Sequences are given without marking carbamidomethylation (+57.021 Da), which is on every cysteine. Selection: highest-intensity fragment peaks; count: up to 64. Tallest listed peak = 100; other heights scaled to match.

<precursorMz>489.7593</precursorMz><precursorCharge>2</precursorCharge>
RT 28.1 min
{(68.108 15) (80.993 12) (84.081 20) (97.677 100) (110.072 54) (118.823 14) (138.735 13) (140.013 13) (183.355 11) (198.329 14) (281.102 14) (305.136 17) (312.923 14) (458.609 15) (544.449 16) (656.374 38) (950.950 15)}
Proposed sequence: NAHPPSLSR
How sure: weak, 60%
Precursor neutral mass: 977.504 Da
Peak labels:
  656.374 y6
  305.136 b3-H2O
  110.072 imm(H)

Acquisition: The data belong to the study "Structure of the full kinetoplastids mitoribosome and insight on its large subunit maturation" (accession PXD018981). Species listed for the study: Leishmania tarentolae and Trypanosoma cruzi cruzi. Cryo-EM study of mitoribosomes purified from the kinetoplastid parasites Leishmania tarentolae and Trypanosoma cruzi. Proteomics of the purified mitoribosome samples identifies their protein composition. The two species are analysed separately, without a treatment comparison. The proteins were cleaved with trypsin. Instrument: Q Exactive; fragmentation: HCD.